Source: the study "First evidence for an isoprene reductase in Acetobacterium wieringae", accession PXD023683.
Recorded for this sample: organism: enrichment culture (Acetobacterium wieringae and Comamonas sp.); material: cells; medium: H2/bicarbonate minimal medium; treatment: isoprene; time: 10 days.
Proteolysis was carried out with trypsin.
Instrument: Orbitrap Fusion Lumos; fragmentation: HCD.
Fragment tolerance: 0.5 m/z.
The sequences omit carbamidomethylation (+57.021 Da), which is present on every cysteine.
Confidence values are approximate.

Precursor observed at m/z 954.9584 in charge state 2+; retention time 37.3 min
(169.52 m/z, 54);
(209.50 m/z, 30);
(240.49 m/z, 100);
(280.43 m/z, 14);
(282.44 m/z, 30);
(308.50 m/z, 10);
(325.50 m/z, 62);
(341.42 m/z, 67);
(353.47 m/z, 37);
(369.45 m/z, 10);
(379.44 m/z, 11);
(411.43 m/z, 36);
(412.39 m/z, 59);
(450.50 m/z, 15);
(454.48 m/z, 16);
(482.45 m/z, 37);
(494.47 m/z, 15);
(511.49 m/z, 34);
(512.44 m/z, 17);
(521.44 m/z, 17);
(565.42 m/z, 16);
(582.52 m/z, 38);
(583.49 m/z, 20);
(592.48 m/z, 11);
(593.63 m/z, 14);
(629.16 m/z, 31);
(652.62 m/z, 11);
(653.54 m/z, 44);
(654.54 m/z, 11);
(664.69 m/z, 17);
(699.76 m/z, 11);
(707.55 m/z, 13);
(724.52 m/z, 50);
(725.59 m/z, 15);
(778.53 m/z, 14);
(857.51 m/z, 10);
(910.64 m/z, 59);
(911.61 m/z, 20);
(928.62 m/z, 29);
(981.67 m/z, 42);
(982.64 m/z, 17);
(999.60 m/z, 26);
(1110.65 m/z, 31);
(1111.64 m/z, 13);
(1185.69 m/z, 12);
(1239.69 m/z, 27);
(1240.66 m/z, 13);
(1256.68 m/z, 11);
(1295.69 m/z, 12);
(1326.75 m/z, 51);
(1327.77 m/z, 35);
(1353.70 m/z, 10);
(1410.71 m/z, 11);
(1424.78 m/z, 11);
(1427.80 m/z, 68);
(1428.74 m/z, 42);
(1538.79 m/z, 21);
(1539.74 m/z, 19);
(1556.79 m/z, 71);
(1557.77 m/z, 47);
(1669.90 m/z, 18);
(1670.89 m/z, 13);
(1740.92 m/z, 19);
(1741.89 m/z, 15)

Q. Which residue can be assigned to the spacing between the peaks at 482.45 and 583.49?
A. The distance between the peaks is 101.04, which fits the residue mass of threonine (T), 101.05.

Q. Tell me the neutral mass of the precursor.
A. M = (m/z − 1.00728) × 2 = 1907.902 Da.

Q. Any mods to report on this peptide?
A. No, there is none to report.

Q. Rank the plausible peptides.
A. APAIETSEEAWAAAVAHAN [confident]

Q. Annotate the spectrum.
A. b3 = 240.49, y3 = 341.42, b4 = 353.47, y4 = 412.39, a5 = 454.48, b5 = 482.45, y5-NH3 = 494.47, y5 = 511.49, y6-NH3 or b6-H2O = 565.42, y6 = 582.52, b6 = 583.49, b7-H2O = 652.62, y7 = 653.54, y7+i = 654.54, y8-NH3 = 707.55, y8 = 724.52, y8+i = 725.59, y9 = 910.64, y9+i = 911.61, b9 = 928.62, y10 = 981.67, y10+i = 982.64, b10 = 999.60, y11 = 1110.65, y11+i = 1111.64, b11 = 1185.69, y12 = 1239.69, y12+i = 1240.66, b12 = 1256.68, y13 = 1326.75, y14-NH3 = 1410.71, y14 = 1427.80, y14+i = 1428.74, y15-H2O = 1538.79, y15-H2O+i = 1539.74, y15 = 1556.79, y15+i = 1557.77, y16 = 1669.90, y16+i = 1670.89, y17 = 1740.92, y17+i = 1741.89

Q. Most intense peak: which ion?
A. The peak at m/z 240.49 is b3: the first 3 residues (APA), charge 1+.

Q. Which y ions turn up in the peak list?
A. y3, y4, y5, y6, y7, y8, y9, y10, y11, y12, y13, y14, y15, y16 and y17.

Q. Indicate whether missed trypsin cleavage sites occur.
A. Missed cleavages: none.